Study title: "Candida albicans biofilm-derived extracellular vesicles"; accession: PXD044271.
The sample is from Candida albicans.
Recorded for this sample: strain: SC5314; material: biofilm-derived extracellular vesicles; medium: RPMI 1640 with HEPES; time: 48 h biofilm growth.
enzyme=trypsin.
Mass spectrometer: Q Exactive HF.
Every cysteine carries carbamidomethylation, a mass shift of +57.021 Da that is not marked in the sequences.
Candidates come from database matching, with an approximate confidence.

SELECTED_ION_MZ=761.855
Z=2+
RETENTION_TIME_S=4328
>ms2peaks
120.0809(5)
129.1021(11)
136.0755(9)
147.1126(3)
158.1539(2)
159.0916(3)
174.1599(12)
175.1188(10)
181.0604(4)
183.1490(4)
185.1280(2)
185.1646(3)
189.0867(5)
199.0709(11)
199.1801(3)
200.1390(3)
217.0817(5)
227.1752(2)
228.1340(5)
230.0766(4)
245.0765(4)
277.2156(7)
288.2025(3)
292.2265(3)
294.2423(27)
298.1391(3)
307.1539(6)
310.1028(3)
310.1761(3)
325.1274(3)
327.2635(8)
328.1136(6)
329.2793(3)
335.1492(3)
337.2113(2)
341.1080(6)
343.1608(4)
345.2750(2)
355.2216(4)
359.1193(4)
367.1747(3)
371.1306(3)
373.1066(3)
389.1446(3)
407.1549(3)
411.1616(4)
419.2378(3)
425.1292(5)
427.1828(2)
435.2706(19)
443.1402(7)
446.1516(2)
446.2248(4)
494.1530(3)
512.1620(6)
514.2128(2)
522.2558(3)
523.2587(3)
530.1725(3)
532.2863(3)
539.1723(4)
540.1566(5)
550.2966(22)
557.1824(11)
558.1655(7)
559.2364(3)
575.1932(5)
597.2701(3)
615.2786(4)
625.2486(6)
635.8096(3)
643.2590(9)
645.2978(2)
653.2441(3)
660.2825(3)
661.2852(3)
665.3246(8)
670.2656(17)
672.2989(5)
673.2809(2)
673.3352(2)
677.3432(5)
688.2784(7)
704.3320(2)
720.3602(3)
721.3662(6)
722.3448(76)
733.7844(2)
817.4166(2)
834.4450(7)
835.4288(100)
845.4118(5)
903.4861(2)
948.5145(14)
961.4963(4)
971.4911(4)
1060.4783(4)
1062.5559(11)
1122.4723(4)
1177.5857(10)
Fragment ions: 175.12 is y1; 288.20 is y2; 435.27 is y3; 550.30 is y4; 665.32 is y5; 722.34 is y6; 835.43 is y7; 948.51 is y8; 1062.56 is y9; 1177.59 is y10; 217.08 is b2; 575.19 is b5; 688.28 is b6; 532.29 is y4-H2O; 704.33 is y6-H2O; 817.42 is y7-H2O; 645.30 is y11-NH3++; 199.07 is b2-H2O; 328.11 is b3-H2O; 443.14 is b4-H2O; 557.18 is b5-H2O; 558.17 is b5-NH3; 670.27 is b6-H2O; 189.09 is a2; 660.28 is a6; 199.18 is internal-IL-CO; 200.14 is internal-NI-CO; 227.18 is internal-IL; 228.13 is internal-NI; 230.08 is internal-DN; 245.08 is internal-ED; 341.11 is internal-EDN-H2O; 343.16 is internal-DNI; 359.12 is internal-EDN; 446.15 is internal-SEDN; 120.08 is F immonium
Proposed peptide: ESEDNILGDN(deam)FLR [0.99]
PTMs: deamidation on N10; Monoisotopic mass: 1521.6947 Da; Bond coverage: 11 of 12; Protein match: Secreted aspartic protease 5 (SAP5, P43094); Location: 376-388; Protein's organism: Candida albicans; Measured neutral mass: 1521.695 Da